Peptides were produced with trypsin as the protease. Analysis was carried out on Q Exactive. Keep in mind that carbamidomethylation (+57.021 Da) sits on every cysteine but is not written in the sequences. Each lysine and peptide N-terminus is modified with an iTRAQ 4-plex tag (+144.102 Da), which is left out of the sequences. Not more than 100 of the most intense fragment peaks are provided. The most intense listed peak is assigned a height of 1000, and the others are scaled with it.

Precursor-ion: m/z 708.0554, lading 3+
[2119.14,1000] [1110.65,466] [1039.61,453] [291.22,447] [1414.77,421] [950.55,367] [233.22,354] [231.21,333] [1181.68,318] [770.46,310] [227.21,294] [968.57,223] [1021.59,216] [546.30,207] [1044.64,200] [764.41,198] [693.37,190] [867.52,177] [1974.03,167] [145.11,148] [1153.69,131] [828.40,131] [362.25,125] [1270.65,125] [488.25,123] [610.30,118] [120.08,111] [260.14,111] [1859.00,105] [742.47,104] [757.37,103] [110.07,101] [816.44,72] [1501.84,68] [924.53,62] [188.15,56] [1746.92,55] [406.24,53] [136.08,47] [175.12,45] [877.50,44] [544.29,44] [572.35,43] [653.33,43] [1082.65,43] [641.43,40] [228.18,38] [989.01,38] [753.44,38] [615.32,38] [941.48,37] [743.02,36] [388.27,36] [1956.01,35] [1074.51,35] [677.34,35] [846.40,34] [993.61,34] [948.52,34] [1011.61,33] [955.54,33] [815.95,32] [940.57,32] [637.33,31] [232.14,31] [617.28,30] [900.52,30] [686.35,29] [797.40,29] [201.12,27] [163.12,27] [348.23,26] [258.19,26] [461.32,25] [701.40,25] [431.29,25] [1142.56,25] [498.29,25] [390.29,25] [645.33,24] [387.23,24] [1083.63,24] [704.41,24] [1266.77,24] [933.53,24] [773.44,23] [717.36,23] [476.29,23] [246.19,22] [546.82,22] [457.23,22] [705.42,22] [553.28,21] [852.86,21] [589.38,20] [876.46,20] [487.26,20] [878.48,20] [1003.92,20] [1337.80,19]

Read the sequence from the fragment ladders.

The 3+ precursor ion, m/z 708.0554, has neutral mass 2121.144 Da.

y series | from C-terminus | start H2O + H+ (19.018):
y1 291.22: +272.20 = K(+144.10)
y2 406.24: +115.02 = D
y3 553.28: +147.04 = M(+15.99)
y4 610.30: +57.02 = G
y5 757.37: +147.07 = F
y6 828.40: +71.03 = A
y7 941.48: +113.08 = L/I
Gap from the last y ion to MH+: 1180.67 = a stretch of undetermined residues

b-ion ladder, read starting at the N-terminus, from a single proton (1.007):
b ion 641.43: +640.42 = a stretch of undetermined residues
b ion 770.46: +129.03 = E
b ion 867.52: +97.06 = P
b ion 968.57: +101.05 = T
b ion 1039.61: +71.04 = A
b ion 1110.65: +71.04 = A
b ion 1181.68: +71.03 = A

Combined: [640.42 Da]EPTAAALAFGM[Oxidation]DK. These steps give only the mass of each gap. L is written for L/I.

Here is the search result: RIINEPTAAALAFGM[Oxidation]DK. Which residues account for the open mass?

640.42 = [iTRAQ4plex]-RIIN (calculated 640.414)
Its calculated mass is 2121.150 Da, and the precursor gives 2121.144.

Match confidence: 99%
Peak annotations:
120.08 F immonium
145.11 tag ion
291.22 y1
406.24 y2
546.30 y4-CH4SO
546.82 b9-H2O(2+)
553.28 y3
610.30 y4
641.43 b4
693.37 y5-CH4SO
742.47 a5
753.44 b5-NH3
757.37 y5
764.41 y6-CH4SO
770.46 b5
828.40 y6
867.52 b6
877.50 y7-CH4SO
940.57 a7
941.48 y7
950.55 b7-H2O
968.57 b7
1011.61 a8
1021.59 b8-H2O
1039.61 b8
1110.65 b9
1181.68 b10
Probably co-isolated: DLDETQLDALRDQVAK (3+), giving y2 362.25, y3 461.32, b3 488.25, y4 589.38, y5 704.41, b6 846.40, b8 1074.51, y12 1501.84, y15 1859.00